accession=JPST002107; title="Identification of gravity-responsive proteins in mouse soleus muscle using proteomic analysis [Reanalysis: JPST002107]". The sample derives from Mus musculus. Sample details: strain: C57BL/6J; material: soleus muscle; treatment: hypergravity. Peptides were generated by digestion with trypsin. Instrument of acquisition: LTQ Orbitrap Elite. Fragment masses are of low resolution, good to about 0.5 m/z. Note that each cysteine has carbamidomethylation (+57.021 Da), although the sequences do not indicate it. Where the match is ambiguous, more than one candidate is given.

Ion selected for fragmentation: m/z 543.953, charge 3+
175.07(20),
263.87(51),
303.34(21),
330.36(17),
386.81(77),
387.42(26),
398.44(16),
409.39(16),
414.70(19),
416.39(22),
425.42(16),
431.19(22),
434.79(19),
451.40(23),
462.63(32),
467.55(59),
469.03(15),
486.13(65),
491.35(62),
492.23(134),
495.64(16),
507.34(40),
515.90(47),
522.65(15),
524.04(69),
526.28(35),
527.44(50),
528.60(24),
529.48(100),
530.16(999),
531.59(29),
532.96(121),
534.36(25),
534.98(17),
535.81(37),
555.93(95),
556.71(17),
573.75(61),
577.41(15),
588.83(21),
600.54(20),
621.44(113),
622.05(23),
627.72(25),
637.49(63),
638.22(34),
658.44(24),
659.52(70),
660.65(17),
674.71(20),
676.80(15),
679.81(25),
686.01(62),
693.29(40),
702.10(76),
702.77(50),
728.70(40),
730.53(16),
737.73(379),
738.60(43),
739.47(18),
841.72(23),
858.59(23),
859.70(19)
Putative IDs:
1. (carb)-IAEKDEEIDQLKR (confidence 0.85)
Formula: C68H116N20O26; Calculated monoisotopic mass: 1628.8370 Da; Explained intensity: 24%; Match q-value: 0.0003; Neutral mass: 1628.837 Da; Order taken from the database: K4-D5, D9-Q10, K12-R13
Explained peaks: 303.34 y2; 386.81 y6(2+); 416.39 y3; 451.40 y7(2+); 492.23 y12(3+); 515.90 y8(2+); 637.49 y10(2+); 659.52 y5; 660.65 y5 M+1; 702.10 y11(2+); 737.73 y12(2+)